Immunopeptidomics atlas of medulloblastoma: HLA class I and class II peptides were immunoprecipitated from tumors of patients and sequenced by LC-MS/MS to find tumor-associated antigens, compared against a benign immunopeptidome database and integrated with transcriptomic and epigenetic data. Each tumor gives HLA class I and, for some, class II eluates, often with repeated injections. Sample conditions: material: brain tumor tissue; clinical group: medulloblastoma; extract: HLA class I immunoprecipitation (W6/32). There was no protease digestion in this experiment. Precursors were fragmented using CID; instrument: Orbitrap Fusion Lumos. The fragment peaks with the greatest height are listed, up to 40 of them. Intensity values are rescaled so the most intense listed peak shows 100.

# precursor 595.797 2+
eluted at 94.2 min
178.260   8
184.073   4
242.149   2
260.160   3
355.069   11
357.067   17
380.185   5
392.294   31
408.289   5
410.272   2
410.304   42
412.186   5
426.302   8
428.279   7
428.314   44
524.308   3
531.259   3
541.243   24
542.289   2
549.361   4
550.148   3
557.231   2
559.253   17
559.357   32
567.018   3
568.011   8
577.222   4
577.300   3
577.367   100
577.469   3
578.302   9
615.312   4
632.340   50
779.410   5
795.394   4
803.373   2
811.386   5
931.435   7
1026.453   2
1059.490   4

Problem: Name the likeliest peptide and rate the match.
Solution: FYTFPFQQL
ID confidence: confident, 99%

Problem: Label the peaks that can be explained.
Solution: 260.16 = y2 +QL; 632.34 = y5 +PFQ; 779.41 = y6 +F; 412.19 = b3 +FYT; 559.25 = b4 +F; 803.37 = b6 +PF; 931.44 = b7 +Q; 1059.49 = b8 +Q; 242.15 = y2-H2O; 615.31 = y5-NH3; 541.24 = b4-H2O; 531.26 = a4

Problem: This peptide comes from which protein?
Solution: G/T mismatch-specific thymine DNA glycosylase (TDG, Q13569), residues 17 to 25.